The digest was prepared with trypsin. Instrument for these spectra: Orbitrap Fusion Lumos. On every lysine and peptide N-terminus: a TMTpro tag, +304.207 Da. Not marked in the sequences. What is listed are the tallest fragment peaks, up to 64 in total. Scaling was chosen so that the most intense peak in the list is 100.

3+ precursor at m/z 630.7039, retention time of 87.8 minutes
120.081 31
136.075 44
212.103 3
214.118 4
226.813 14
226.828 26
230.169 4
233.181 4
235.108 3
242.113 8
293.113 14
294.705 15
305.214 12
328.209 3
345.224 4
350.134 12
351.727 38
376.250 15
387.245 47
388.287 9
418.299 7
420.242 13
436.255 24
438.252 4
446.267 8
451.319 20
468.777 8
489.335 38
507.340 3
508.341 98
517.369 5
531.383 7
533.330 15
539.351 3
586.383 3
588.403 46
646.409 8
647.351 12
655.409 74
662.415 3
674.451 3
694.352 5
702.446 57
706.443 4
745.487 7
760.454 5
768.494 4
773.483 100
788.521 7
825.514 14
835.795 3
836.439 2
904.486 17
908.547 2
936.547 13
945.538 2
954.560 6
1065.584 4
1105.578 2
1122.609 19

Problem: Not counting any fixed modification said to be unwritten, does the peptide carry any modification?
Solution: Negative.

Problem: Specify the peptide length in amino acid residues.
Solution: The peptide is 12 residues long.

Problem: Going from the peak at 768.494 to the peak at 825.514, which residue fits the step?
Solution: The residue matching the gap of 57.020 is glycine (G), residue mass 57.021.

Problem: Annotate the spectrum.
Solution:
mz,ion
451.319,y1+
508.341,y2+
655.409,y3+
328.209,y3++
768.494,y4+
825.514,y5+
954.560,y6+
376.250,b1+
489.335,b2+
588.403,b3+
702.446,b4+
773.483,b5+
936.547,b6+
1065.584,b7+
1122.609,b8+
468.777,y6-H2O++
1105.578,b8-NH3+
674.451,a4+
745.487,a5+
908.547,a6+
214.118,internal VN
235.108,internal AY
293.113,internal YE
350.134,internal YEG
120.081,Imm-F
136.075,Imm-Y
305.214,tag ion

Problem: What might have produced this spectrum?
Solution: ALVNAYEGLFGK (99%)